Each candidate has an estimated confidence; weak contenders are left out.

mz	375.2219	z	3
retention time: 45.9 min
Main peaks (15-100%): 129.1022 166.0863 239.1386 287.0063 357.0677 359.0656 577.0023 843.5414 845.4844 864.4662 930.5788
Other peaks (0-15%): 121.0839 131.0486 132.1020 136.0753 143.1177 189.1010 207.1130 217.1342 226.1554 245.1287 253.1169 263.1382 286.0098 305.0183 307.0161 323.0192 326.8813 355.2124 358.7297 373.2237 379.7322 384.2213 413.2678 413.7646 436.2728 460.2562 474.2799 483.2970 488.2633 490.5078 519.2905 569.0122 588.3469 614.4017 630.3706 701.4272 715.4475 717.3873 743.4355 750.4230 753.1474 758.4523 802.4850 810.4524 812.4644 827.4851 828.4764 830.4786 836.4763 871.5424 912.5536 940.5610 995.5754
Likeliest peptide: KPFKLSGLSF
Match confidence: 99%
PTMs: none
Theoretical neutral mass: 1122.6437 Da
Mass error: +0.1 ppm
Explained intensity: 21%
Bonds covered: 7 of 9
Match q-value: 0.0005
Source protein: MARCKS-related protein (MARCKSL1, P49006)
Protein positions: 96-105
Protein's organism: Homo sapiens
Neutral mass: 1122.644 Da
Stretches of unproven order: K1-P2, K4-L5
Marked peaks: y1+ (166.0863), b2+ (226.1554), y2+ (253.1169), b3-H2O+ (355.2124), b3+ (373.2237), b7++ (379.7322), b8++ (436.2728), b5+ (614.4017), b6+ (701.4272), b7+ (758.4523), a8+ (843.5414), b8+ (871.5424), b9-H2O+ (940.5610)

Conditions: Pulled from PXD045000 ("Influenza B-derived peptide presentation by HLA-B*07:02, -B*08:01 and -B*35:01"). Organism of origin: Homo sapiens. The sample: strain: C1R.B*07:02; material: B-lymphoblastoid cells; genotype: transfected with HLA-B*07:02; treatment: uninfected; extract: HLA class I peptides immunopurified with W6/32 antibody; fraction: pool 7. Sample preparation did not include digestion with a protease. For these measurements the instrument was Q Exactive.